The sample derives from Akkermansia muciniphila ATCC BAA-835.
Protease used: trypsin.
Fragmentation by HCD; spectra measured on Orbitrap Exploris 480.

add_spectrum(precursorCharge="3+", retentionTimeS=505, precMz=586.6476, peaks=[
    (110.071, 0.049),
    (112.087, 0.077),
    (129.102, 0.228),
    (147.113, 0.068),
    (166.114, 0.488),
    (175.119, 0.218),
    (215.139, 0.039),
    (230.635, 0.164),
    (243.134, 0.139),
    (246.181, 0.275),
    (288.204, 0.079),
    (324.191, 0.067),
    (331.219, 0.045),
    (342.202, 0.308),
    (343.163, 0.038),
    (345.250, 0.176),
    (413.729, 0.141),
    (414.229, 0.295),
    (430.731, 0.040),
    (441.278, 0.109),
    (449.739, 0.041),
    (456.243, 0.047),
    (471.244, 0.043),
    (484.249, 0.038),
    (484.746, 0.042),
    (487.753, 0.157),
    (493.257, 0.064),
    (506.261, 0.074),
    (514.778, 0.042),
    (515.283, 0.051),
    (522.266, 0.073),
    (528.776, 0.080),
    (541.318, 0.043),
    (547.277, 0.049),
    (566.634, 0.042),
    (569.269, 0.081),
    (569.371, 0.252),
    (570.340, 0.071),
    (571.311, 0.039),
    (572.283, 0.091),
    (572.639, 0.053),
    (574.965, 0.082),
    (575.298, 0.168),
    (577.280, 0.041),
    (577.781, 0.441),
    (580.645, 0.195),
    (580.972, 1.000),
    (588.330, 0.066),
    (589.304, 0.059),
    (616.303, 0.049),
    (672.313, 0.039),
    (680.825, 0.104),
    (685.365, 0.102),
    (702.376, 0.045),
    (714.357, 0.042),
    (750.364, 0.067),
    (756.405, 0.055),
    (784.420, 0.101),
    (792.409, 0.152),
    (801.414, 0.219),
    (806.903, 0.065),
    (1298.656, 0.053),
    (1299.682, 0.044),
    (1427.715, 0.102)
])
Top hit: KIREQENSALEERR (99%)
Modifications: none
Calculated monoisotopic mass: 1756.9180 Da
Precursor mass error: +1.7 ppm
Bond coverage: 10 of 13
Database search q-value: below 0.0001
From protein: Carboxyl-terminal protease (Amuc_1631, B2UM07)
Protein positions: 643-656
Organism: Akkermansia muciniphila
Order not fixed by the main ion series: K1-R3, Q5-E6
Fragment assignments: 580.972 prec-NH3+++; 166.114 y2++; 175.119 y1; 580.645 prec-H2O+++; 230.635 y3++; 487.753 y8++; 792.409 b13++; 243.134 int LE; 680.825 y11++; 1427.715 b12; 685.365 y5-NH3; 572.283 y4-NH3; 528.776 b9++; 112.087 imm R-NH3; 750.364 y12-NH3++; 806.903 y13-NH3++; 493.257 b8++; 589.304 y4; 756.405 y6-NH3; 1298.656 b11; 616.303 y10++; 331.219 y2; 484.746 b8-NH3++; 714.357 b12++; 449.739 b7++; 430.731 y7++; 215.139 int LE-CO; 672.313 y11-NH3++; 484.249 b8-H2O++